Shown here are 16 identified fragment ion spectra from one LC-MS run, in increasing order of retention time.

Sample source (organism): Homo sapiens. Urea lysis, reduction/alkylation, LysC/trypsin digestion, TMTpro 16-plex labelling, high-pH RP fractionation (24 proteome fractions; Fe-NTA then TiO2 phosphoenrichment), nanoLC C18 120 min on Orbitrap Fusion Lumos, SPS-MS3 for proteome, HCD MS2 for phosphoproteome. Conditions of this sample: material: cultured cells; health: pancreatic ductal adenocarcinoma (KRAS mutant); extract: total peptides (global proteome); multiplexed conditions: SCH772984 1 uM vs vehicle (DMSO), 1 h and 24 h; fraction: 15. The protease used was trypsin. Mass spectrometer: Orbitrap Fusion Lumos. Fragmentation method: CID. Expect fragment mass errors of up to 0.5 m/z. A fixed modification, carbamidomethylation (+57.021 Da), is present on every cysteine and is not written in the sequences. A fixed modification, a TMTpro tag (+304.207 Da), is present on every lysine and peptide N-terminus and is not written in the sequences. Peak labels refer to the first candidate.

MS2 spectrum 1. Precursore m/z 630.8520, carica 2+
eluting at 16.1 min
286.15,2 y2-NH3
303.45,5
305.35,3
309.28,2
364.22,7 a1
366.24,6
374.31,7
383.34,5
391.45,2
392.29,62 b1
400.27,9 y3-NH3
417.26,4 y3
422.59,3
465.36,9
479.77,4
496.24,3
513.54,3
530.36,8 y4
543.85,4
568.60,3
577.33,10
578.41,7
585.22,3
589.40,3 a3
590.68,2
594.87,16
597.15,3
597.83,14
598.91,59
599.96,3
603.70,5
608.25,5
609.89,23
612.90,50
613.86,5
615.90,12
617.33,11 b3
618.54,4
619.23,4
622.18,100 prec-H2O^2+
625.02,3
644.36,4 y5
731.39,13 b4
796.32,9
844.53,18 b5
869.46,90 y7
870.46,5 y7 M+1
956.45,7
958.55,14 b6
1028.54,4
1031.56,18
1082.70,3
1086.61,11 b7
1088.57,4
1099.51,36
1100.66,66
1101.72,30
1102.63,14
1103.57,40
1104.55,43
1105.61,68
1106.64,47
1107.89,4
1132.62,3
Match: SPQNLNQR (99%)
Modified residues: only the fixed ones | Elemental formula: C46[13C]7H90N16[15N]2O17 | Theoretical neutral mass: 1259.6907 Da | Mass error: -1.0 ppm

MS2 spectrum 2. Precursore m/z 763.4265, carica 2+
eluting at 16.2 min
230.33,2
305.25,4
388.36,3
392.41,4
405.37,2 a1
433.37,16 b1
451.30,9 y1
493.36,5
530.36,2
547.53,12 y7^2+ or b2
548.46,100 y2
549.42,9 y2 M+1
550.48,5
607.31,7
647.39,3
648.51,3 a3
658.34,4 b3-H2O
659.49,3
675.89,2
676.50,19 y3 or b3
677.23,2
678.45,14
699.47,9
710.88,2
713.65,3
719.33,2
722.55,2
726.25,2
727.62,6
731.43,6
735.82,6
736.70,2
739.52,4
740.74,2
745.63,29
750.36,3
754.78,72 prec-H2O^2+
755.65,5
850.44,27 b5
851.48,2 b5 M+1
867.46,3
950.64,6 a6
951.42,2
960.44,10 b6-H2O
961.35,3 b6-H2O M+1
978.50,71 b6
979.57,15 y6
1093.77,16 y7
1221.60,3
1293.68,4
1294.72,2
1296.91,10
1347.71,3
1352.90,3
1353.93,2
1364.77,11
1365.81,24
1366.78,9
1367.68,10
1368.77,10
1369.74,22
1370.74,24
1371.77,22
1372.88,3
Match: QNESSQPK (99%)
Modified residues: only the fixed ones | Elemental formula: C52[13C]14H110N14[15N]4O22 | Theoretical neutral mass: 1524.8393 Da | Mass error: -0.6 ppm

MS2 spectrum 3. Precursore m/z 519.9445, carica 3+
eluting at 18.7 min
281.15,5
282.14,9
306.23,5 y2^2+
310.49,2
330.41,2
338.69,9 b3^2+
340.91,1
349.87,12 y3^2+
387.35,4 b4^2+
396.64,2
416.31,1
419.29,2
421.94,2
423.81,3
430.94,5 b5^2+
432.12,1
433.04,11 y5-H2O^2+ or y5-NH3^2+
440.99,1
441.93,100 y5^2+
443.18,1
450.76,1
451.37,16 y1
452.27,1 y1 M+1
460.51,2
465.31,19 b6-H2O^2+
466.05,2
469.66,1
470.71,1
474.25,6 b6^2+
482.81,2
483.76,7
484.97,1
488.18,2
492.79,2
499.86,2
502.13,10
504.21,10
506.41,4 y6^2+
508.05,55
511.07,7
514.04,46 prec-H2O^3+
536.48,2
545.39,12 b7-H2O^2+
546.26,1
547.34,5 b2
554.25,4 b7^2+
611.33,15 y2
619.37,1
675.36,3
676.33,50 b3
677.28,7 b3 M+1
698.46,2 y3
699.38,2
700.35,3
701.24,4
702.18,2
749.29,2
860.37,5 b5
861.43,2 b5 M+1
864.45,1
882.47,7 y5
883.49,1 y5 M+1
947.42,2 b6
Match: NQEPSSCK (99%)
Modified residues: only the fixed ones | Elemental formula: C52[13C]14H110N14[15N]4O22S | Theoretical neutral mass: 1556.8114 Da | Mass error: +0.2 ppm

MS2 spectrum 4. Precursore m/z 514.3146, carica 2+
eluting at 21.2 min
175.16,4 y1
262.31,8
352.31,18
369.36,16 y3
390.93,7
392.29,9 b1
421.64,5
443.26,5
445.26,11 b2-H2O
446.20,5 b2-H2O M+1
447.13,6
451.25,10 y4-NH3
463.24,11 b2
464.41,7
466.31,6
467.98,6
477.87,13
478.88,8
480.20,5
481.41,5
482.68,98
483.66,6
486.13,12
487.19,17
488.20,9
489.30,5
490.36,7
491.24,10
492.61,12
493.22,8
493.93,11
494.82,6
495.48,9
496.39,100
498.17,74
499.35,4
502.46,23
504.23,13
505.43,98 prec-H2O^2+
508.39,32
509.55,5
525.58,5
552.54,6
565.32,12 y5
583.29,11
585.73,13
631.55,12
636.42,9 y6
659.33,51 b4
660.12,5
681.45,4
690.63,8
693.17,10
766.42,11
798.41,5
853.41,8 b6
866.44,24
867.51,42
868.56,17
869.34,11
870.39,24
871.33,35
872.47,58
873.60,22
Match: SAPVPPR (95%)
Modified residues: only the fixed ones | Elemental formula: C40[13C]7H79N11[15N]2O12 | Theoretical neutral mass: 1026.6147 Da | Mass error: -0.0 ppm

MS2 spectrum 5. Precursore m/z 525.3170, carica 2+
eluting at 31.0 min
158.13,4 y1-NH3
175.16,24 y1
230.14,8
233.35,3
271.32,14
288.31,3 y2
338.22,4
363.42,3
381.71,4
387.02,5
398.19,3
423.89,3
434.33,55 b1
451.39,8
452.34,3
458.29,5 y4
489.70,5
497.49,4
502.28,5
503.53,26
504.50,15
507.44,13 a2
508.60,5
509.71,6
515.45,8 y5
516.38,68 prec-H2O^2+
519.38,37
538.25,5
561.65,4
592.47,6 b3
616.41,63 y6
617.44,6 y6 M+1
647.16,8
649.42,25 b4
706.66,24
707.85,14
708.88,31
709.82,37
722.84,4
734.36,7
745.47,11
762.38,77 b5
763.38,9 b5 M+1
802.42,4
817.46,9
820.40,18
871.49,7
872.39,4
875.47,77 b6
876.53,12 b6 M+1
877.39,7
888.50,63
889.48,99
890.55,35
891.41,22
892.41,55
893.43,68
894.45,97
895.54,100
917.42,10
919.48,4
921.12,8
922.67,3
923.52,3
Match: ETGGILR (98%)
Modified residues: only the fixed ones | Elemental formula: C39[13C]7H81N11[15N]2O14 | Theoretical neutral mass: 1048.6201 Da | Mass error: -0.7 ppm

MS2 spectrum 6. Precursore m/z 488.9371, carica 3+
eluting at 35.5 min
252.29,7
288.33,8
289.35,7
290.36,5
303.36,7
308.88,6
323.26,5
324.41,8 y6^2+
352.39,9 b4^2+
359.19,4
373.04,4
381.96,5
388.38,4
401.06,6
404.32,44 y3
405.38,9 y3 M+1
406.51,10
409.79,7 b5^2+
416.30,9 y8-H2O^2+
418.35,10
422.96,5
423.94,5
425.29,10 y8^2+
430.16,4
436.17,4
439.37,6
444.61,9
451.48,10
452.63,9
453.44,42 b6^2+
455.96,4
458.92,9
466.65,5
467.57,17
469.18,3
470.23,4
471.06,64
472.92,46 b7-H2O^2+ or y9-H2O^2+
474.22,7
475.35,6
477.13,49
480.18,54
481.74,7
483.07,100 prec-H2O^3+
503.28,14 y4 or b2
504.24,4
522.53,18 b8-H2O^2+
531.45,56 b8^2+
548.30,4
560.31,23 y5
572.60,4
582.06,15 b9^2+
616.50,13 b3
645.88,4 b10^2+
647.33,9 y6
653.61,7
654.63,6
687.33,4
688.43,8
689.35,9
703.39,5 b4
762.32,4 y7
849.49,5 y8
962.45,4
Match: TPLSDSGVTQR (99%)
Modified residues: only the fixed ones | Elemental formula: C55[13C]7H106N16[15N]2O22 | Theoretical neutral mass: 1463.7905 Da | Mass error: -0.7 ppm

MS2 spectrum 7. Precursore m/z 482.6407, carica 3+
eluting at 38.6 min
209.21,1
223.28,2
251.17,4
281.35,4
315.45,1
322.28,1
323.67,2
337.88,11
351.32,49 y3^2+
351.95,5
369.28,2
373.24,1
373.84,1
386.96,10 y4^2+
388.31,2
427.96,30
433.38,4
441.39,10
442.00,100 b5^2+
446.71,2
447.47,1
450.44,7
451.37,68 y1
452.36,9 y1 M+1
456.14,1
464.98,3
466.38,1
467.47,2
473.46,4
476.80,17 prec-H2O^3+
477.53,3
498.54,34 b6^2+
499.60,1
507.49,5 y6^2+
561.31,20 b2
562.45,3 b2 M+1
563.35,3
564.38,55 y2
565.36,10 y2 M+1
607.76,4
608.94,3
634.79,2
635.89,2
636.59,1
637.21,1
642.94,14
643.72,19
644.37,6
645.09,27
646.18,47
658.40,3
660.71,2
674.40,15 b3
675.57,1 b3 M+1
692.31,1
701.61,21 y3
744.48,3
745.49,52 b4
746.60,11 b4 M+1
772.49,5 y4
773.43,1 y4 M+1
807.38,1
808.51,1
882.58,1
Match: QQLAHLK (99%)
Modified residues: only the fixed ones | Elemental formula: C53[13C]14H114N14[15N]4O16 | Theoretical neutral mass: 1444.9011 Da | Mass error: -0.6 ppm

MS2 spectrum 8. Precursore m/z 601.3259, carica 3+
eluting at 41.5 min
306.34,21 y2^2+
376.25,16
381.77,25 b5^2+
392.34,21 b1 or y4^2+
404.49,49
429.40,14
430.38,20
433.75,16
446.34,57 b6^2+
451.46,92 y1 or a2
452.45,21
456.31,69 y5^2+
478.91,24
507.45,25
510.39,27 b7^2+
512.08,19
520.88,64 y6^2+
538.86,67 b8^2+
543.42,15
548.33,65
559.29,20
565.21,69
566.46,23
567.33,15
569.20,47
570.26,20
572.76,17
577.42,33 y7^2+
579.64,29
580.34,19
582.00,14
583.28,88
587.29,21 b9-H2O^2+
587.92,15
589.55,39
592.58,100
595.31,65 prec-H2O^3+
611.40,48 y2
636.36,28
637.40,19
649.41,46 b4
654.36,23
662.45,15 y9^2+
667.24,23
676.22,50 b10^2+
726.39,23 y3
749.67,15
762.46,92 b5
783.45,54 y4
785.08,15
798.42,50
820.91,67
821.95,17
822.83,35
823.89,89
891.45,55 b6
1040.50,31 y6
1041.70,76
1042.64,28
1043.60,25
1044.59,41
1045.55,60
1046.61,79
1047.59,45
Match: SSAVIEQGDCK (99%)
Modified residues: only the fixed ones | Elemental formula: C63[13C]14H130N16[15N]4O26S | Theoretical neutral mass: 1800.9537 Da | Mass error: +1.2 ppm

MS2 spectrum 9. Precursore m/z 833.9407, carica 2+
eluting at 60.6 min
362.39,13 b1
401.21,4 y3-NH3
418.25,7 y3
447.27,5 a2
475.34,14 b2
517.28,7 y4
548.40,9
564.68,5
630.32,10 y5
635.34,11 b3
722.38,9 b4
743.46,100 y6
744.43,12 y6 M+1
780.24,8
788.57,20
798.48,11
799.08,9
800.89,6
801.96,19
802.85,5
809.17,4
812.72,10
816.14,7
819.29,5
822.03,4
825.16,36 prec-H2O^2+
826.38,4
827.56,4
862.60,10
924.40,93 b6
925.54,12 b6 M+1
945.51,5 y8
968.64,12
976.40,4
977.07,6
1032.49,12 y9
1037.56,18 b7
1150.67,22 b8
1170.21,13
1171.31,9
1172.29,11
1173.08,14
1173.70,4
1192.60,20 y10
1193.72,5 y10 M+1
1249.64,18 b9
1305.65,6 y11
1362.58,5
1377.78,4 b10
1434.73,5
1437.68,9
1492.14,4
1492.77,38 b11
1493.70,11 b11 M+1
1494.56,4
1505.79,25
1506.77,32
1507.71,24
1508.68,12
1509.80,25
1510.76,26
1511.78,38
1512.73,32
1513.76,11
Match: GICSSDILVQDR (99%)
Modified residues: only the fixed ones | Elemental formula: C63[13C]7H120N18[15N]2O24S | Theoretical neutral mass: 1665.8681 Da | Mass error: -0.7 ppm

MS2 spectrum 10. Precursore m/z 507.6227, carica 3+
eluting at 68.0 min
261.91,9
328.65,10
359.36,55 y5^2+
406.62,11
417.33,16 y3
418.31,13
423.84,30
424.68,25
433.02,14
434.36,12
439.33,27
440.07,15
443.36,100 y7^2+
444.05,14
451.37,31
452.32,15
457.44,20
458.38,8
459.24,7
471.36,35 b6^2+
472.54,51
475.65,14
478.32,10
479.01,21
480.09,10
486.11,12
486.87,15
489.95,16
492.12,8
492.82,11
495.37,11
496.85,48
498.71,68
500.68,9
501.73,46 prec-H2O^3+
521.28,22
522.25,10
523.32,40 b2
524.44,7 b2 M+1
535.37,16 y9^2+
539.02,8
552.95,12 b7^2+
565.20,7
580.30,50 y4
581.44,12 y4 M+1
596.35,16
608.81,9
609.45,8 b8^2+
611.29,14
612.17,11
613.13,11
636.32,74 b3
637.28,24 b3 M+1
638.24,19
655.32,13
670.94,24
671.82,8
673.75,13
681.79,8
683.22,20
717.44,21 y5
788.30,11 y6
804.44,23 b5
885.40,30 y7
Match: FALPAHYLER (99%)
Modified residues: only the fixed ones | Elemental formula: C66[13C]7H110N16[15N]2O17 | Theoretical neutral mass: 1519.8472 Da | Mass error: -0.6 ppm

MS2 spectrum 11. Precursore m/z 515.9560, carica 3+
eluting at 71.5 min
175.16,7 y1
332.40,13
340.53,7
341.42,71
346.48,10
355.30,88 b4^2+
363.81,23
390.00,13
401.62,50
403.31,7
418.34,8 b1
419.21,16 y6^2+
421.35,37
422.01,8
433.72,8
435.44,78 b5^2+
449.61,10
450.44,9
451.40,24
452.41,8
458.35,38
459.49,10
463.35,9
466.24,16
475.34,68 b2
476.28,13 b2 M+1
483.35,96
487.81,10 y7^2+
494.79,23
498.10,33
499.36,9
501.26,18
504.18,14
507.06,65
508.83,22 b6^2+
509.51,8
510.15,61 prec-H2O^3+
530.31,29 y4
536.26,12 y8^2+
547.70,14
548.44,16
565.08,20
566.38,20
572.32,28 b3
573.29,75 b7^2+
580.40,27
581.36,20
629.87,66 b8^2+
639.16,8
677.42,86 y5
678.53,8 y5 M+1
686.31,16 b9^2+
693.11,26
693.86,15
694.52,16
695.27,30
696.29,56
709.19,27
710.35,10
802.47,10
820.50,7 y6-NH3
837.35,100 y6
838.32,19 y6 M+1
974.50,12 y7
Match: IGPHCFELLR (99%)
Modified residues: only the fixed ones | Elemental formula: C64[13C]7H113N17[15N]2O17S | Theoretical neutral mass: 1544.8458 Da | Mass error: +0.2 ppm

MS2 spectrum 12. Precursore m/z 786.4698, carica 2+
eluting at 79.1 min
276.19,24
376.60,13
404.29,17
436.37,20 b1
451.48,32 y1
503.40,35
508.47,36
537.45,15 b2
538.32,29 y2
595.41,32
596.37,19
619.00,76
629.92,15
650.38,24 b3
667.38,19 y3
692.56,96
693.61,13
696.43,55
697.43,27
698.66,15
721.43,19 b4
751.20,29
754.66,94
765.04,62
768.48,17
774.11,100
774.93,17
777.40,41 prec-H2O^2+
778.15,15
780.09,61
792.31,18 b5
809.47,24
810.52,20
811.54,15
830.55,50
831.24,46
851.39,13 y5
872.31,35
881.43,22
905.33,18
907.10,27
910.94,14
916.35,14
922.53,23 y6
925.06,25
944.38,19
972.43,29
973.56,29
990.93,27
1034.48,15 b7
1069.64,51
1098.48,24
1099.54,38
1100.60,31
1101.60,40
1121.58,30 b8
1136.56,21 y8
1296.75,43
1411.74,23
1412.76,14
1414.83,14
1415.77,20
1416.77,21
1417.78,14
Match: MTIAALESK (99%)
Modified residues: only the fixed ones | Elemental formula: C57[13C]14H124N12[15N]4O20S | Theoretical neutral mass: 1570.9250 Da | Mass error: +0.1 ppm

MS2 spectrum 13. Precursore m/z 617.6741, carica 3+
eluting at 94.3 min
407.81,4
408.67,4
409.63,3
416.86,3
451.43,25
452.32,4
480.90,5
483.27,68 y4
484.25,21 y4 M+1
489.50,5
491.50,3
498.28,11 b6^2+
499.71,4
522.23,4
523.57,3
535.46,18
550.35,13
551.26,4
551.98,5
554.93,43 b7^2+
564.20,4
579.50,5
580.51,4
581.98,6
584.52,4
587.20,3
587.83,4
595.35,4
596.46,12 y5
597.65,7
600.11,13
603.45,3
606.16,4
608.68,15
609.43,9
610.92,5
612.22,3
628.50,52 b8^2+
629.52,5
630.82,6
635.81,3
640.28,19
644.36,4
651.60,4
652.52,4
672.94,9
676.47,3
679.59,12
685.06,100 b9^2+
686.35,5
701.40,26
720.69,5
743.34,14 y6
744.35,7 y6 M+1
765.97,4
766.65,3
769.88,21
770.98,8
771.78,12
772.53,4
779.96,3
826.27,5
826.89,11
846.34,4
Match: LDGNQYLFLPPNR (90%)
Modified residues: only the fixed ones | Elemental formula: C79[13C]7H132N20[15N]2O23 | Theoretical neutral mass: 1850.0011 Da | Mass error: -0.4 ppm

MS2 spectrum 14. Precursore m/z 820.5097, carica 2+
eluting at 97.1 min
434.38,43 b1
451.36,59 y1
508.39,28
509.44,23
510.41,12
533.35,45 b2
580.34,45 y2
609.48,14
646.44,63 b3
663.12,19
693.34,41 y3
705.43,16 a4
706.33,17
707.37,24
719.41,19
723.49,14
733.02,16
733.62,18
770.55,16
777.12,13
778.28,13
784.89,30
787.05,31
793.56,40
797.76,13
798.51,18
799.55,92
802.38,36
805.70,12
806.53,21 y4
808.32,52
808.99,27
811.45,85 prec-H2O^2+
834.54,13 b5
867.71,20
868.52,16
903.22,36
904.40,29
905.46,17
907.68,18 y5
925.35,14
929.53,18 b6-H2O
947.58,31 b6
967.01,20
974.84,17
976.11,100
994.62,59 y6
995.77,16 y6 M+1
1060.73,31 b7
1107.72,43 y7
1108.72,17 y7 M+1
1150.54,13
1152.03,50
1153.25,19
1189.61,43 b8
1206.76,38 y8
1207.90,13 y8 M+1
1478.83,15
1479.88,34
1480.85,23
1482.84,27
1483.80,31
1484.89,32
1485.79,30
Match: EVISTLLEK (99%)
Modified residues: only the fixed ones | Elemental formula: C62[13C]14H132N12[15N]4O22 | Theoretical neutral mass: 1639.0053 Da | Mass error: -0.3 ppm

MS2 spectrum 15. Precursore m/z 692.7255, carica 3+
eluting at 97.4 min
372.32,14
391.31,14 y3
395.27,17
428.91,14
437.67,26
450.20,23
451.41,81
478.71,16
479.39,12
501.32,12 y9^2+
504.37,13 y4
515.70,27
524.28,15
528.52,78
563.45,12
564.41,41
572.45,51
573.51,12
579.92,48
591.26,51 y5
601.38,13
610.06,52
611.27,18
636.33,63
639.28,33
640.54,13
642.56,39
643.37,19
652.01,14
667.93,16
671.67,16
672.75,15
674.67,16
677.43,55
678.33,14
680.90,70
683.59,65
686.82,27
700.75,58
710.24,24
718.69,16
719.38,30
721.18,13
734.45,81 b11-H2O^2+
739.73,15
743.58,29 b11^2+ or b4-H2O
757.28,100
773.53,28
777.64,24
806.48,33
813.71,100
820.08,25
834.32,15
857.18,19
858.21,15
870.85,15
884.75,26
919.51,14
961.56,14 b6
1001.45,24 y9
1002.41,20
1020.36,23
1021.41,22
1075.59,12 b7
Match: IQQSLSNPLSISLTDR (90%)
Modified residues: only the fixed ones | Elemental formula: C83[13C]7H155N23[15N]2O30 | Theoretical neutral mass: 2075.1547 Da | Mass error: -0.0 ppm

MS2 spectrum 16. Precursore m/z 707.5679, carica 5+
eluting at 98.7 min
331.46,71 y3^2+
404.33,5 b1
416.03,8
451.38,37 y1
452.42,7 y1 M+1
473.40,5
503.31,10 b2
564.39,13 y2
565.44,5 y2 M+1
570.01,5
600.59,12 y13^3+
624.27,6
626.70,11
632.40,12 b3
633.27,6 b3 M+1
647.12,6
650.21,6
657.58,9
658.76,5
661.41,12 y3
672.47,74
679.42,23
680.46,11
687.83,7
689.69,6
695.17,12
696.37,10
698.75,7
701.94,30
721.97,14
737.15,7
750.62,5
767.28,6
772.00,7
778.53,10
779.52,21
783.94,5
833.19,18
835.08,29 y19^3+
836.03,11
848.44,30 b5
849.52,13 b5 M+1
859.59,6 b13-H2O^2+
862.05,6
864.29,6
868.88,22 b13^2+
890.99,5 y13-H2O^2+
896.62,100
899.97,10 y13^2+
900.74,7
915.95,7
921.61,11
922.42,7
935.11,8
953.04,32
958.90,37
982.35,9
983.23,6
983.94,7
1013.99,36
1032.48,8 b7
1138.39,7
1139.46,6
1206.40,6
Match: VVETDPSPYCIVAPDTVIHCEGEPIK (90%)
Modified residues: only the fixed ones | Elemental formula: C144[13C]14H251N33[15N]4O49S2 | Theoretical neutral mass: 3532.8079 Da | Mass error: -1.3 ppm